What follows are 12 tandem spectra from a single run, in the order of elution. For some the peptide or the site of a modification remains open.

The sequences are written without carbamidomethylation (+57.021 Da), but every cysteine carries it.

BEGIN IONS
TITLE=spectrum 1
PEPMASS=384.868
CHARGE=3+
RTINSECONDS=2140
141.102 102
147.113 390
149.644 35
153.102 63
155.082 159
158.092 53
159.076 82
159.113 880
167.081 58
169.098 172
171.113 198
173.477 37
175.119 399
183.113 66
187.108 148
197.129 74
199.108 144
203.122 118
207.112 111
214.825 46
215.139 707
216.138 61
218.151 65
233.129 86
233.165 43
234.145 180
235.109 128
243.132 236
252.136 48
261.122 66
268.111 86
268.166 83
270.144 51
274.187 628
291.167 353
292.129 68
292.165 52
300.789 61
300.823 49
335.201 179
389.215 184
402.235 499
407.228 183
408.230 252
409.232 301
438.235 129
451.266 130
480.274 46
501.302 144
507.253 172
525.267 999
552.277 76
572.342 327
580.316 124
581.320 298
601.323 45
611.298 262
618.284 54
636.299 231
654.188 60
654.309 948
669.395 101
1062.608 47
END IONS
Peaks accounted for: -
Proposed peptide: no peptide assigned
Precursor neutral mass: 1151.582 Da
Seems to contain ions of: TPAVPSAK, 2+, precursor 385.72. Ions: y1 147.11, b2 199.11, y2 218.15, b3 270.14, y4 402.24, y5 501.30, y6 572.34, y7 669.40

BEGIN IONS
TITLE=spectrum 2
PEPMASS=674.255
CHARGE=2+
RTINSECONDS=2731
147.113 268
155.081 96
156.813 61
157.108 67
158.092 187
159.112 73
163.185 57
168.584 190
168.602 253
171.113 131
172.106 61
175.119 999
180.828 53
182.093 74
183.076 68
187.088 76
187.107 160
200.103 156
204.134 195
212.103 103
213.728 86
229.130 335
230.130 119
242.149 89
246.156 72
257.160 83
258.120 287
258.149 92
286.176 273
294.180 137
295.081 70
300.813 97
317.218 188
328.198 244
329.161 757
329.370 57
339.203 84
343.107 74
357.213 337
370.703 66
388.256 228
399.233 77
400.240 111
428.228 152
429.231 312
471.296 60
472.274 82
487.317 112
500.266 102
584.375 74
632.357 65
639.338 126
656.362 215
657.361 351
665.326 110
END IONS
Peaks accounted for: -
Proposed peptide: not identified
Precursor neutral mass: 1346.495 Da

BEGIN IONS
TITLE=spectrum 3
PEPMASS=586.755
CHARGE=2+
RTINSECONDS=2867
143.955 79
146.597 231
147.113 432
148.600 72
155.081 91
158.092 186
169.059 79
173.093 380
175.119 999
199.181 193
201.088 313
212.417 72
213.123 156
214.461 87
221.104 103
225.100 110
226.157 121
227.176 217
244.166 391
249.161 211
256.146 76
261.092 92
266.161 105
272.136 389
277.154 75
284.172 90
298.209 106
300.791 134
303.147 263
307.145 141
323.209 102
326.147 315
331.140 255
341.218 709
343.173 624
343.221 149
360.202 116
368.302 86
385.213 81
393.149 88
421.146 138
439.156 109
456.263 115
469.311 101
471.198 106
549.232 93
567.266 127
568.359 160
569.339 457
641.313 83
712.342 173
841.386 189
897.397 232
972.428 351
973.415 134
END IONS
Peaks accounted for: -
Proposed peptide: not identified
Precursor neutral mass: 1171.495 Da

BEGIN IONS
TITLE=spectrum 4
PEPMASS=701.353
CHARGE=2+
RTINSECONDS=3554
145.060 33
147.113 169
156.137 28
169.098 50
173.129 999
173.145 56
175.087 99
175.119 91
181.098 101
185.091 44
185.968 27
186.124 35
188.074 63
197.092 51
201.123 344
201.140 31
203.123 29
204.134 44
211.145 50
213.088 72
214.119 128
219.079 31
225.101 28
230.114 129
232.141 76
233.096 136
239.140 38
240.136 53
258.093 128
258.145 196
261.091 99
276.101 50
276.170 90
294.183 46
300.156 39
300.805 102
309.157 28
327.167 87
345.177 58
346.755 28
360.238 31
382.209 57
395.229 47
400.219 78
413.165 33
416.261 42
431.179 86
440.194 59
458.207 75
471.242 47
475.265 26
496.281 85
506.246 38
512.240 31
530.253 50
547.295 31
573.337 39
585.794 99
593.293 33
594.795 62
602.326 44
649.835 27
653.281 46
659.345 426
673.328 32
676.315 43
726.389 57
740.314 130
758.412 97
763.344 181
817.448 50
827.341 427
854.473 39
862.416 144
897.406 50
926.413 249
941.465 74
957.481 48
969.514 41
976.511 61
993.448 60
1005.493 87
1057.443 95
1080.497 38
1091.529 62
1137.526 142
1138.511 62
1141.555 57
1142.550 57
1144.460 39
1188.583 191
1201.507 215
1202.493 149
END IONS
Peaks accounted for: -
Proposed peptide: unknown
Precursor neutral mass: 1400.691 Da

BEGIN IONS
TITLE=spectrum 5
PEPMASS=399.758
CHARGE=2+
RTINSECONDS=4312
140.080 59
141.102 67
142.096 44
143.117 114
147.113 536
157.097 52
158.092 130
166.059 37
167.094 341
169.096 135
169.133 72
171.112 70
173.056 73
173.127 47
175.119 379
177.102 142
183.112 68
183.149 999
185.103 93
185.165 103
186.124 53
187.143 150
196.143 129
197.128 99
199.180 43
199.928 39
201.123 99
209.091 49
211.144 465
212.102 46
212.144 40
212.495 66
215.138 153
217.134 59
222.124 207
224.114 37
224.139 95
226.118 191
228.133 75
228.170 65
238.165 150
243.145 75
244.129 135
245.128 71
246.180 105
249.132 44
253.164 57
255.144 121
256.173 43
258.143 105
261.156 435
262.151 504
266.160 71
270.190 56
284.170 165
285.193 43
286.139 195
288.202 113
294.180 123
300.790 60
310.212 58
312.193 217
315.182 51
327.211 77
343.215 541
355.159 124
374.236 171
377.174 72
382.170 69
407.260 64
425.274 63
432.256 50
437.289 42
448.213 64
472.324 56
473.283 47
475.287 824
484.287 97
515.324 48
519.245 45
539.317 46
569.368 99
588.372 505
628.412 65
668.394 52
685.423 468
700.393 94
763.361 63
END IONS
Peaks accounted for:
147.11 → y1 +K
261.16 → y2 +N
374.24 → y3 +L
475.29 → y4 +T
588.37 → y5 +I
685.42 → y6 +P
343.22 → y6^2
211.14 → b2 +LP
425.27 → b4 +IT
243.15 → y2-18
244.13 → y2-17
668.39 → y6-17
183.15 → a2
187.14 → IT-28 internal
197.13 → IT-18 internal
215.14 → IT internal
228.13 → LN internal
294.18 → PIT-18 internal
312.19 → PIT internal
539.32 → PITLN internal
Proposed peptide: LPITLNK
Assignment confidence: 95%
Alternatives: none
Molecular formula: C37H67N9O10 | Intensity explained: 49% | Bonds covered: 6 of 6 | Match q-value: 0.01 | Precursor neutral mass: 797.501 Da

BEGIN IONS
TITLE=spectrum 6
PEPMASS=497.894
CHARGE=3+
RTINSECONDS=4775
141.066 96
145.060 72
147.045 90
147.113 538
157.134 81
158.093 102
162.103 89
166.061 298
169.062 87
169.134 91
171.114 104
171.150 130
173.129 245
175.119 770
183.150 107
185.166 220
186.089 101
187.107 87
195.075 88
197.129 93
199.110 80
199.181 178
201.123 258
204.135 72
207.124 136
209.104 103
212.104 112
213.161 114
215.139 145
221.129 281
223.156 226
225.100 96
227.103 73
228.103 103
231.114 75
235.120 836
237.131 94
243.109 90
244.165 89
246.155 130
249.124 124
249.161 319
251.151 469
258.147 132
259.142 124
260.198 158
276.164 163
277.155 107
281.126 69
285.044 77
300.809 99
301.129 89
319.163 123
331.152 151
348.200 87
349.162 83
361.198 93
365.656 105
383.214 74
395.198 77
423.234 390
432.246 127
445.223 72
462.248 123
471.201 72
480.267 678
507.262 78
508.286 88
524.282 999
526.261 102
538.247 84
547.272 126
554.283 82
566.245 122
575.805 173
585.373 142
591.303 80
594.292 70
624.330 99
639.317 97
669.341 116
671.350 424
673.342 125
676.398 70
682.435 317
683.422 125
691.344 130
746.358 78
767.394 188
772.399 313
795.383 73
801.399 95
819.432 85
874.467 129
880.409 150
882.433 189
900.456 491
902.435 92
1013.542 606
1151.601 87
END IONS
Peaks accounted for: -
Proposed peptide: no peptide assigned
Precursor neutral mass: 1490.660 Da
Seems to contain ions of: GANPHLQTFTFTR, 3+, precursor 497.26. Ions: y1 175.12, b3 243.11, y3 423.23, y4 524.28, y5 671.35, y6 772.40, y7 900.46, y8 1013.54

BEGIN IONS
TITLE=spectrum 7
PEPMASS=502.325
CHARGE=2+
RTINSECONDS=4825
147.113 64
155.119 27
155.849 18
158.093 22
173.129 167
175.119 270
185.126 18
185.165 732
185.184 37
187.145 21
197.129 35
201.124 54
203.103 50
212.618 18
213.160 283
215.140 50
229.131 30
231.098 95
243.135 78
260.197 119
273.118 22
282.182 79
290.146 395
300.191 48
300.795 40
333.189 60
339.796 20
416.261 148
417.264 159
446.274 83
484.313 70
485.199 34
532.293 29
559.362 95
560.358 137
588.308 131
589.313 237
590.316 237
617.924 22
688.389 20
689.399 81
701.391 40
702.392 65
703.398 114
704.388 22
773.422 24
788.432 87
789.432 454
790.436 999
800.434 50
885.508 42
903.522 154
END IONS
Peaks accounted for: -
Proposed peptide: not identified
Precursor neutral mass: 1002.635 Da
Seems to contain ions of: VLSIGDGIAR, 2+, precursor 500.79. Ions: y1 175.12, b2 213.16, b3 300.19, y4 416.26, y6 588.31, y7 701.39, y8 788.43

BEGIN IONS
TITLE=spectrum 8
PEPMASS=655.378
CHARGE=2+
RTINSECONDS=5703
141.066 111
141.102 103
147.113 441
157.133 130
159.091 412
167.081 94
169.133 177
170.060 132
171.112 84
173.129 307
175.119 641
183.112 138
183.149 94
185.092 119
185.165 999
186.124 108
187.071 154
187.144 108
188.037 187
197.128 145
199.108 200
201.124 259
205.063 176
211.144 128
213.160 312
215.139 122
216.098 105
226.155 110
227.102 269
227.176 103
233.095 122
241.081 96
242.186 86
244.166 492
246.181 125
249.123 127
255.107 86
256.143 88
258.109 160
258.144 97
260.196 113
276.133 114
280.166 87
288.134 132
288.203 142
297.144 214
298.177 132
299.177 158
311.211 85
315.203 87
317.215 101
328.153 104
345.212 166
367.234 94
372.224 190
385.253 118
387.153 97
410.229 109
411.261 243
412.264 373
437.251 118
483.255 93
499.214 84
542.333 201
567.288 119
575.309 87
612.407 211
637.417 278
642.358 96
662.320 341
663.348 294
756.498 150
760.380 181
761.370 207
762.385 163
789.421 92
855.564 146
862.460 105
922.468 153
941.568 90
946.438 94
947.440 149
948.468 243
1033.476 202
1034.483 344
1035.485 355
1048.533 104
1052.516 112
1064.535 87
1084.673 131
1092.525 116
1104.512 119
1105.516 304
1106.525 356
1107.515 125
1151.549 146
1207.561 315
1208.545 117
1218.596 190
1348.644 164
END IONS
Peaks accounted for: -
Proposed peptide: no confident match
Precursor neutral mass: 1308.741 Da

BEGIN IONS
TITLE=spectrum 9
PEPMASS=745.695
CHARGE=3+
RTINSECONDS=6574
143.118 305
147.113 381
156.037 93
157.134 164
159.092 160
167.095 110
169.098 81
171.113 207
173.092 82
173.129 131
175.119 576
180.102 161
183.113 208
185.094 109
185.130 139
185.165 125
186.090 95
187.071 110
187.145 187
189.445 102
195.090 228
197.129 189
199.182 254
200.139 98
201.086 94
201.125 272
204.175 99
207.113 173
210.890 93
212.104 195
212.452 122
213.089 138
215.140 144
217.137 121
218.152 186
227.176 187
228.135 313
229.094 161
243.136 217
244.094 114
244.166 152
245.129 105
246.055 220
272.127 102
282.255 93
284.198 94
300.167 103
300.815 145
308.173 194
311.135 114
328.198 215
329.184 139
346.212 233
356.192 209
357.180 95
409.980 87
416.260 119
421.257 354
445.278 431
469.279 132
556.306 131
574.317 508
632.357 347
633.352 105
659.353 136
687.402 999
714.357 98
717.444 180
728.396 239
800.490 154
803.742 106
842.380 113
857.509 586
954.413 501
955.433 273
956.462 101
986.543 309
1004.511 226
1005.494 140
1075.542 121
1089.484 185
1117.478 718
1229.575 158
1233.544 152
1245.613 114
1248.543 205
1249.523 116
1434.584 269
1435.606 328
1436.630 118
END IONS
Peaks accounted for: -
Proposed peptide: unidentified
Precursor neutral mass: 2234.063 Da

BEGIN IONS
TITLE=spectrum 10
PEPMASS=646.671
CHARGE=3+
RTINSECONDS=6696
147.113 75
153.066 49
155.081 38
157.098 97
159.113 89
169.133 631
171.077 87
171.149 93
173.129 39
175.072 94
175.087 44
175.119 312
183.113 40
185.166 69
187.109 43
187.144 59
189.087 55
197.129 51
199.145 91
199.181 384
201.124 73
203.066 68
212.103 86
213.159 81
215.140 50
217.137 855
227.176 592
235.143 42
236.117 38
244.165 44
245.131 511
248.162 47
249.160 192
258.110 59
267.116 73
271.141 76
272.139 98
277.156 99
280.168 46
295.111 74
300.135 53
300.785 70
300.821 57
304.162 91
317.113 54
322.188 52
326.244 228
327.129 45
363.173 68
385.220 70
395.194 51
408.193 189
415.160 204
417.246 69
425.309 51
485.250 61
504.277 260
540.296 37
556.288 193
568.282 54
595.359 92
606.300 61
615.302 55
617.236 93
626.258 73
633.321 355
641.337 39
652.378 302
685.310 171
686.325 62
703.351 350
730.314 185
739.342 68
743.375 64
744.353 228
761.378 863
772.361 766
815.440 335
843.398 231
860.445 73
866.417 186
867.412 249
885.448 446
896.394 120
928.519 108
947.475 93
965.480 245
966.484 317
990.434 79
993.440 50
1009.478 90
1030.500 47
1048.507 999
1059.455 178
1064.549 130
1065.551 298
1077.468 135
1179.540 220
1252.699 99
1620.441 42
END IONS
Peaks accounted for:
175.12 → y1 +R
304.16 → y2 +E
417.25 → y3 +I
504.28 → y4 +S
641.34 → y5 +H
215.14 → b2 +LT
197.13 → b2-18
187.14 → a2
Proposed peptide: LTQAEELRENLHSIER
Assignment confidence: 40%
Alternatives: none
Precursor neutral mass: 1936.991 Da
Apparently also in the isolation window: IMYLSEAYFR, 2+, precursor 646.82. Ions: b2 245.13, y2 322.19, b3 408.19, y3 485.25, y4 556.29, y6 772.36, y7 885.45, y8 1048.51

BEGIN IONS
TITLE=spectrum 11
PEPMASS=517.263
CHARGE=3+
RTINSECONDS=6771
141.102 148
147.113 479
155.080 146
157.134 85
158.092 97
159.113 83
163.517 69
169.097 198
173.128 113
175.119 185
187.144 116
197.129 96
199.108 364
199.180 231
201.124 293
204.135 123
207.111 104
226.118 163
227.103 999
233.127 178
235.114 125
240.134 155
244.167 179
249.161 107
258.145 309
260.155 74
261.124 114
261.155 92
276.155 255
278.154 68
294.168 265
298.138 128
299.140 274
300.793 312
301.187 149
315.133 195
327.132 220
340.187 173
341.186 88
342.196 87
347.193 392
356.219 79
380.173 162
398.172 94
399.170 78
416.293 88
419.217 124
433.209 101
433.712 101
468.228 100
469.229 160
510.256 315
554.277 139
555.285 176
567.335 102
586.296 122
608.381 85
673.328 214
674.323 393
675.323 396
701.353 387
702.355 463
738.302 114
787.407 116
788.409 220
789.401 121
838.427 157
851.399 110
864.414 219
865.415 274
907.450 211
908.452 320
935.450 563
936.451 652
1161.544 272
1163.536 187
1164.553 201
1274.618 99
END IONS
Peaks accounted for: -
Proposed peptide: no peptide assigned
Precursor neutral mass: 1548.767 Da
Seems to contain ions of: RHPYFYAPELLYYAEK, 4+, precursor 515.76. Ions: y1 147.11, y2 276.16, b2 294.17, y3 347.19, y4 510.26, b5 701.35, b6 864.41, b7 935.45, b9 1161.54

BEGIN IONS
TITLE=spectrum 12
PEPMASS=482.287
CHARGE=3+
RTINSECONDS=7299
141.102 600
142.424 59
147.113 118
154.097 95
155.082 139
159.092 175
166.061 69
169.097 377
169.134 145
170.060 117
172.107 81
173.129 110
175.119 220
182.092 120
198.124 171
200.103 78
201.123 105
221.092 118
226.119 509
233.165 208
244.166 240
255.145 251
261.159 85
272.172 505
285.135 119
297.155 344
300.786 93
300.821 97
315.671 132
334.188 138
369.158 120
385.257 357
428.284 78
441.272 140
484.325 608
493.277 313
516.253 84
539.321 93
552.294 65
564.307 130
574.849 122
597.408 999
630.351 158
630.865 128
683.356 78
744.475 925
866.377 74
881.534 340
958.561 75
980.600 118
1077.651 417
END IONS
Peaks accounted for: -
Proposed peptide: unknown
Precursor neutral mass: 1443.839 Da

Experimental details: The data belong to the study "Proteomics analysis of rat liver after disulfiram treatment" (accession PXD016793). Sample origin: Rattus norvegicus. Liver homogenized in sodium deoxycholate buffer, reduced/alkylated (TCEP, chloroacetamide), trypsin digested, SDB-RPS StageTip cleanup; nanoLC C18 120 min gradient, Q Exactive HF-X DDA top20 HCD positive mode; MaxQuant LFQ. Conditions of this sample: strain: Sprague-Dawley; material: liver; treatment: disulfiram; dose: 100 mg/kg body weight; medium: standard diet; time: 12 weeks. The digesting enzyme was trypsin. Acquired with HCD fragmentation.